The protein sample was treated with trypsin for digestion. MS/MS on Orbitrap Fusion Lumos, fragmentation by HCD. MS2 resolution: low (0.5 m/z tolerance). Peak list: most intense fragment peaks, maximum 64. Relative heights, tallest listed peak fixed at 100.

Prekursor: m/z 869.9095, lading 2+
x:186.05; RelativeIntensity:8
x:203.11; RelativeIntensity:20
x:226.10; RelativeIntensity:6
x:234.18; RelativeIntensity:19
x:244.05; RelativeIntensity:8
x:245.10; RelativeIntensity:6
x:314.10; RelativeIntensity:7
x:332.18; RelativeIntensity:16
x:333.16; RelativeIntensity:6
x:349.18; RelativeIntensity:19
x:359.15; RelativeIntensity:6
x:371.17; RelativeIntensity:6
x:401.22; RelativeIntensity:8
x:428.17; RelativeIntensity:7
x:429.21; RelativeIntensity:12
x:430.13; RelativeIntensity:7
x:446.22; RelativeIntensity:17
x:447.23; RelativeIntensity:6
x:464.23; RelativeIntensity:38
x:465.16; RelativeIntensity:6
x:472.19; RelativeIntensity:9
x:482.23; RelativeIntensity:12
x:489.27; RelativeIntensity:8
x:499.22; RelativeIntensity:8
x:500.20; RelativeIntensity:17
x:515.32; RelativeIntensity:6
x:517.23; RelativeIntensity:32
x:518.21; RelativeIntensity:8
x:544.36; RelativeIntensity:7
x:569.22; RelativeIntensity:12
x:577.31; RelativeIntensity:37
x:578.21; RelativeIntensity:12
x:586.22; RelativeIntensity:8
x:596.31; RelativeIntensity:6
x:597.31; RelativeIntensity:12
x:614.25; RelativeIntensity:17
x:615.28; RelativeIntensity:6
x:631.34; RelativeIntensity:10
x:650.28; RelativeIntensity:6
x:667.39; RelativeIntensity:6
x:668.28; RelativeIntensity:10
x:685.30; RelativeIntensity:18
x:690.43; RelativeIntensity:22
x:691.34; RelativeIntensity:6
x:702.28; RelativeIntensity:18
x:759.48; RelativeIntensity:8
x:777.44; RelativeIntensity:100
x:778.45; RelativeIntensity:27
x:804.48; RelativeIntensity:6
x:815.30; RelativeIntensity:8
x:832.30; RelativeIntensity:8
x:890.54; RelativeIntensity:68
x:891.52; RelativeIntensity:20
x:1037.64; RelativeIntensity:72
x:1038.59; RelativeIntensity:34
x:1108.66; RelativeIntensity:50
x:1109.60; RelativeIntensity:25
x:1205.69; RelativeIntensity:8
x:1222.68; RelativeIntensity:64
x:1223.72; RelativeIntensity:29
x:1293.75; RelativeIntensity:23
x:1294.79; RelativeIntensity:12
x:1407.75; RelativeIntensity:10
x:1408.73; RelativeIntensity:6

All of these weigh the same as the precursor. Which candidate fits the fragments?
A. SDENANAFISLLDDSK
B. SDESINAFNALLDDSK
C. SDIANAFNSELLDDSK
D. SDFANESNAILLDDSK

Pick A, SDENANAFISLLDDSK. Compare the matched b and y ions: 18 for A, 8 for B, 6 for C and 6 for D.

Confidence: almost certain, 99%
Assigned peaks: 186.05 b2-NH3, 203.11 b2, 234.18 y2, 314.10 b3-H2O, 332.18 b3, 349.18 y3, 428.17 b4-H2O, 429.21 b4-NH3, 446.22 b4, 464.23 y4, 465.16 y4 M+1, 489.27 a5, 499.22 b5-H2O, 500.20 b5-NH3, 517.23 b5, 518.21 b5 M+1, 577.31 y5, 578.21 y5 M+1, 614.25 b6-NH3, 615.28 b6-NH3 M+1, 631.34 b6, 685.30 b7-NH3, 690.43 y6, 691.34 y6 M+1, 702.28 b7, 759.48 y7-H2O, 777.44 y7, 778.45 y7 M+1, 832.30 b8-NH3, 890.54 y8, 891.52 y8 M+1, 1037.64 y9, 1038.59 y9 M+1, 1108.66 y10, 1109.60 y10 M+1, 1205.69 y11-NH3, 1222.68 y11, 1223.72 y11 M+1, 1293.75 y12, 1294.79 y12 M+1, 1407.75 y13, 1408.73 y13 M+1